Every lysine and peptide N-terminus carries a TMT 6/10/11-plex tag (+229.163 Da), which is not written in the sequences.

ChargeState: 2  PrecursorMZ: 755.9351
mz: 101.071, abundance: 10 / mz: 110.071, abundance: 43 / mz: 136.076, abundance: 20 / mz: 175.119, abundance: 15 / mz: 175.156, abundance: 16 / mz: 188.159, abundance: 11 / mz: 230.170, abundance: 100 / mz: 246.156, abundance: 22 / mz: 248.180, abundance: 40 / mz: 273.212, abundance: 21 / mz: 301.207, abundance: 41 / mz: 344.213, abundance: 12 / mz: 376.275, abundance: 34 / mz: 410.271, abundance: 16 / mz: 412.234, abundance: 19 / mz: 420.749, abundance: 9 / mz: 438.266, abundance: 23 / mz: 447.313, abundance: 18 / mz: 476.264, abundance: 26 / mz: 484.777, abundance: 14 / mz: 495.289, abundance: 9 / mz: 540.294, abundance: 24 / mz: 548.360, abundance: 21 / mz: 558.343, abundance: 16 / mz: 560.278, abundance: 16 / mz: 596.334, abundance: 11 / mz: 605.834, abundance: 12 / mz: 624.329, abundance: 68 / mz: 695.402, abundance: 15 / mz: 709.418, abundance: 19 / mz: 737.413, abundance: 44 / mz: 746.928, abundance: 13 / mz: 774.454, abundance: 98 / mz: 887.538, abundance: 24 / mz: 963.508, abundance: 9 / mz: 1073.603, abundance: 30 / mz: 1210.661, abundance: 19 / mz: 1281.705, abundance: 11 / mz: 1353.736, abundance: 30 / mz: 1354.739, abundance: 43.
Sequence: AHGELPETAK
P(correct): 0.99
PTMs: only the fixed ones; Elemental formula: C61[13C]8H113N15[15N]2O20; Theoretical neutral mass: 1509.8557 Da; Bonds covered: 8 of 9; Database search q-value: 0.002; Source protein: Eukaryotic translation initiation factor 4C (PF3D7_1143400, Q8IHT2); Position in protein: 105-114; Observed mass: 1509.856 Da; Order not fixed by the main ion series: P6-E7
Assignments: 376.275 (y(1)), 447.313 (y(2)), 548.360 (y(3)), 774.454 (y(5)), 887.538 (y(6)), 1073.603 (y(8)), 1210.661 (y(9)), 605.834 (y(9) 2+), 301.207 (b(1)), 438.266 (b(2)), 495.289 (b(3)), 624.329 (b(4)), 737.413 (b(5)), 963.508 (b(7)), 273.212 (a(1)), 410.271 (a(2)), 596.334 (a(4)), 709.418 (a(5)), 746.928 (precursor-H2O 2+), 110.071 (imm. H), 230.170 (whole tag)

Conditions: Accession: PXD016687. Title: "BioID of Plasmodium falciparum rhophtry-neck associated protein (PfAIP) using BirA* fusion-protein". The sample is from Plasmodium falciparum. The digesting enzyme was trypsin.